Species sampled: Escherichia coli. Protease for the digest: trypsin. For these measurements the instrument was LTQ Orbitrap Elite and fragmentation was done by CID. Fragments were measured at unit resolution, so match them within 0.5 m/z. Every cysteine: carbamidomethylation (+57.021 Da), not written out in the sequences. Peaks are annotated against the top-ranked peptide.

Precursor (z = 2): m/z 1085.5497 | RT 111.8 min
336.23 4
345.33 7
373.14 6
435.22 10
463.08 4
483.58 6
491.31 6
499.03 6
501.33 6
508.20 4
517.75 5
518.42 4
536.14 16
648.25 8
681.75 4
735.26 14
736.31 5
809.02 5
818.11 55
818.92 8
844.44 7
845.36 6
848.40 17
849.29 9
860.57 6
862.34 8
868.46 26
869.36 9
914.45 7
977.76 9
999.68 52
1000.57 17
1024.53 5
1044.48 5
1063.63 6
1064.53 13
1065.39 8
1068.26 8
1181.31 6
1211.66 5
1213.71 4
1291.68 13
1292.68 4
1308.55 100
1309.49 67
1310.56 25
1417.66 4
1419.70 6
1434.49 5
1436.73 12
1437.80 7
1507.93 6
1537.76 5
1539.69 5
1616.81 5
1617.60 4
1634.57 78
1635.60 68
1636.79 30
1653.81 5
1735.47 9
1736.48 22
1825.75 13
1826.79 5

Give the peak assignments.
y3 345.33; y4 501.33; y5 648.25; y6 735.26; y7 848.40; y9 1064.53; y10 1211.66; y11 1308.55; y12 1436.73; y13 1537.76; y14 1634.57; y14^2 818.11; y15^2 868.46; y17^2 999.68; b3 336.23; b4 435.22; b5 536.14; b8 862.34; b16 1825.75; y11-17 1291.68; y12-17 1419.70; y14-18 1616.81; b8-18 844.44; b13-18 1417.66; a5 508.20; y6 iso1 736.31; y7 iso1 849.29; y9 iso1 1065.39; y11-17 iso1 1292.68; y11 iso1 1309.49; y12 iso1 1437.80; y14 iso1 1635.60; b16 iso1 1826.79

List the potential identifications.
GDYVTPTQPFSELSFRPTK (99%)

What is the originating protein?
Quinoprotein glucose dehydrogenase (gcd, P15877), residues 523 to 541.

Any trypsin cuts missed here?
None.

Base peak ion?
That peak, m/z 1308.55, is y11: the last 11 residues (PFSELSFRPTK), charge 1+.